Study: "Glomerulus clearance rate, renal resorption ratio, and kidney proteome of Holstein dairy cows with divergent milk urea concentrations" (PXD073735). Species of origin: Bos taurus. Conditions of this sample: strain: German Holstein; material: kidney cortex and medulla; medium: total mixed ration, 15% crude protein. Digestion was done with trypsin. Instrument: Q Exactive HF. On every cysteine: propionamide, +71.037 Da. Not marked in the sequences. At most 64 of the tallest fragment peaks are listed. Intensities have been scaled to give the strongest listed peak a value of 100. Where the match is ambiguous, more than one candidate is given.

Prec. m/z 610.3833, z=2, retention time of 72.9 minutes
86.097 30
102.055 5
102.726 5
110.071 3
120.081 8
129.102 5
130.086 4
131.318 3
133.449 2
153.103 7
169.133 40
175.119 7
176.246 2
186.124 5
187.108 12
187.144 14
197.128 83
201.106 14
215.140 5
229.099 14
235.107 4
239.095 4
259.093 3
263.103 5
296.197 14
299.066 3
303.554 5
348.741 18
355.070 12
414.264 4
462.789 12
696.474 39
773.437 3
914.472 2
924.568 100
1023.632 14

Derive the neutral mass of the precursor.
1218.752 Da. Working: subtract the proton mass 1.00728 from the m/z, then multiply by 2.

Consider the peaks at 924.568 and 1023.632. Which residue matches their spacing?
The spacing of 99.064 matches valine (V), whose residue mass is 99.068.

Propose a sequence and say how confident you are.
VPVPMPVIVLR, almost certain, 99%

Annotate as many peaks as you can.
86.097 [L/I immonium], 169.133 [a2+], 175.119 [y1+], 197.128 [b2+], 201.106 [PM-CO internal], 229.099 [PM internal], 296.197 [b3+], 348.741 [y6++], 414.264 [y7++], 462.789 [y8++], 696.474 [y6+], 924.568 [y8+], 1023.632 [y9+]

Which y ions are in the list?
y1, y6, y7, y8 and y9.

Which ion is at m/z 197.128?
What appears at m/z 197.128 is b2+, namely the first 2 residues (VP), charge 1+.

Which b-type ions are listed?
b2 and b3.

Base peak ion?
That's y8+ at m/z 924.568, in other words the last 8 residues (PMPVIVLR), charge 1+.